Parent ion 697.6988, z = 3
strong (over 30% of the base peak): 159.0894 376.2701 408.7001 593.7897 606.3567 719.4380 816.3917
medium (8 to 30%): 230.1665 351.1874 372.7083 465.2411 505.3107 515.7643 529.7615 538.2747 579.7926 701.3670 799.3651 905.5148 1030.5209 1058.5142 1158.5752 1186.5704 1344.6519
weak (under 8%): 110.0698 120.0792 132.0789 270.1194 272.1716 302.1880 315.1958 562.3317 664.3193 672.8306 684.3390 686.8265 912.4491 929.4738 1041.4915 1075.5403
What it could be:
1. [TMT6plex]-READDLEQWITEK[TMT6plex] - 0.99
Elemental formula: C86[13C]8H149N21[15N]2O30; Calculated mass: 2090.1050 Da; Precursor mass error: -14.5 ppm; Intensity explained: 86%; Bond coverage: 9 of 12; Protein: Spectrin beta chain, erythrocytic (Sptb, P15508); Protein positions: 1689-1701; Protein's organism: Mus musculus; Neutral mass: 2090.075 Da; Residues the ladder does not order: R1-D4
Annotated peaks: y1 at 376.2701, y2 at 505.3107, y3 at 606.3567, y4 at 719.4380, y5 at 905.5148, b4 at 701.3670, b4(2+) at 351.1874, b5 at 816.3917, b5(2+) at 408.7001, b6 at 929.4738, b6(2+) at 465.2411, b7 at 1058.5142, b7(2+) at 529.7615, b8 at 1186.5704, b8(2+) at 593.7897, b9(2+) at 686.8265, b4-NH3 at 684.3390, b5-NH3 at 799.3651, b6-NH3 at 912.4491, b7-NH3 at 1041.4915, a7 at 1030.5209, a8 at 1158.5752, imm. W at 159.0894, tag ion at 230.1665

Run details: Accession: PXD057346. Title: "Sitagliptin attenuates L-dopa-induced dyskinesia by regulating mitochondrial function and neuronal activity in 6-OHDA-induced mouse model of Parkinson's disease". The specimen is from Mus musculus. Sample conditions: run type: fraction series; material: striatum; mixed conditions: vehicle + L-dopa and sitagliptin + L-dopa; fraction: fraction 07. Proteolysis was carried out with trypsin. Instrument: Orbitrap Exploris 240, HCD.